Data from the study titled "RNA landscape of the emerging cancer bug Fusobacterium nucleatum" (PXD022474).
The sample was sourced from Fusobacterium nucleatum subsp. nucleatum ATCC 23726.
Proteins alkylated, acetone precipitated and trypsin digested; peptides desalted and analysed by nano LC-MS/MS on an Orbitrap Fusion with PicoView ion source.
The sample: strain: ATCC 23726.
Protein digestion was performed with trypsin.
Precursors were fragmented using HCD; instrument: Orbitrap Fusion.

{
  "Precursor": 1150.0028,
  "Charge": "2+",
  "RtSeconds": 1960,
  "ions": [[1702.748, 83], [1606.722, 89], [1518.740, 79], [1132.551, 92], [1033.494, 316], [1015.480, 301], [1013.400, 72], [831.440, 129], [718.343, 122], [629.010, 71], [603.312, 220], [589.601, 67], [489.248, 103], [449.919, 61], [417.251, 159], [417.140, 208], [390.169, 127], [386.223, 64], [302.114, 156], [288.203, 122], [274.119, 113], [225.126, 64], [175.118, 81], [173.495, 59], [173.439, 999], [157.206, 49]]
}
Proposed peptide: DWDYNSGTNNVW[Oxidation]LDADELR
Probability: 75%
Other possibilities: none found
Labelled peaks:
175.118: y1
274.119: a2
288.203: y2
302.114: b2
417.140: b3
417.251: y3
603.312: y5
718.343: y6
1015.480: y8-H2O
1033.494: y8
1132.551: y9
1518.740: y13
1702.748: y15-NH3